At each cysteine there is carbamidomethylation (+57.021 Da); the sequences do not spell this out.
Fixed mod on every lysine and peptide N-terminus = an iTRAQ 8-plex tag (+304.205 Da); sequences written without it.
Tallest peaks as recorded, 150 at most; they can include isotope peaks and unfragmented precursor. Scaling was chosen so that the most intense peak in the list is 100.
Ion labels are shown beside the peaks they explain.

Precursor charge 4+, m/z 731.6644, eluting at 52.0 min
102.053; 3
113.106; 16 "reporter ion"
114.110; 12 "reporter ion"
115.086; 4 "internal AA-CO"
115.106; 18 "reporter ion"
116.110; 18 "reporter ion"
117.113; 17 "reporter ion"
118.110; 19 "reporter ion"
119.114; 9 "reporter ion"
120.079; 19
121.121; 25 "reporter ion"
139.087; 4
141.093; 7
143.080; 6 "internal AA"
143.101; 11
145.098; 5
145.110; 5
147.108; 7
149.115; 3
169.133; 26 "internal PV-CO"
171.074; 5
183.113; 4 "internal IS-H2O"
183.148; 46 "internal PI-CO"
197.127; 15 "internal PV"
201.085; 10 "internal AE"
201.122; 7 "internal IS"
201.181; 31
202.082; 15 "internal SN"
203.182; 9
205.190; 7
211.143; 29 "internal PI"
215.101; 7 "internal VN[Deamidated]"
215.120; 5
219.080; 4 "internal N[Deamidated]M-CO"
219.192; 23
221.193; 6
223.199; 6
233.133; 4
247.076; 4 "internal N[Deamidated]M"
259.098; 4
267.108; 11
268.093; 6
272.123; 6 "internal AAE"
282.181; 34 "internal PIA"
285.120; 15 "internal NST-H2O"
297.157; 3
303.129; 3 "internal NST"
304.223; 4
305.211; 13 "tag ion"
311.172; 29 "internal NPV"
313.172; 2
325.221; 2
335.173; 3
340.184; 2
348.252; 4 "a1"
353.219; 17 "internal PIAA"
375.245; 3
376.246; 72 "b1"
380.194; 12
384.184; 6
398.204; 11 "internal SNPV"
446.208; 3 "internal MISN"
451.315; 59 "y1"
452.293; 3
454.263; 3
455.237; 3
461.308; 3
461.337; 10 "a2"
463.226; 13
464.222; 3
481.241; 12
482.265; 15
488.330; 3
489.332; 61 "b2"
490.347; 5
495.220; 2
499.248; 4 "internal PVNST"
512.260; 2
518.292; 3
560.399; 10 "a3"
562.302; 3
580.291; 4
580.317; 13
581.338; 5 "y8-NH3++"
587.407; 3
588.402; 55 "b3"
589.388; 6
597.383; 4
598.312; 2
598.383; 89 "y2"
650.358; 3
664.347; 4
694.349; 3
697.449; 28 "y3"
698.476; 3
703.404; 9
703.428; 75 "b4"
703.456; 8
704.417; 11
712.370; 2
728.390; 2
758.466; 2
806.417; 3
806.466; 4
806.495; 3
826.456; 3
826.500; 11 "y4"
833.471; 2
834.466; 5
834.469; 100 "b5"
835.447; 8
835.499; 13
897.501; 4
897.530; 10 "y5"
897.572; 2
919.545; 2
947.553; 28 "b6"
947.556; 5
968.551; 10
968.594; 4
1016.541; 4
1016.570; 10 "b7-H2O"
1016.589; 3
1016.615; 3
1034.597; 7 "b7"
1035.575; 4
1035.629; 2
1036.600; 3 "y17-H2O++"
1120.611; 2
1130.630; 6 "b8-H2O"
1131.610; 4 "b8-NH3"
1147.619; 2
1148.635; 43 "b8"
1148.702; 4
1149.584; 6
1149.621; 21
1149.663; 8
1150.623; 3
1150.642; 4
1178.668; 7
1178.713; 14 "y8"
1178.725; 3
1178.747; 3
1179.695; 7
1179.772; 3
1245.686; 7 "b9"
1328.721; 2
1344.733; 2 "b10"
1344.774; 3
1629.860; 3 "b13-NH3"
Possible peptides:
1) ALVN[Deamidated]MISNPVNSTVPIAAEVFK, probability 0.98
Molecular formula: C118[13C]14H219N31[15N]2O38S | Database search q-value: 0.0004 | Neutral mass: 2922.628 Da

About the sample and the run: Sample origin: Arachis hypogaea. Recorded for this sample: run type: fraction series; material: shell; extract: high-pH reversed-phase peptide fraction; itraq channels: mixed treatment conditions. Enzyme: trypsin. Data acquired on TripleTOF 5600.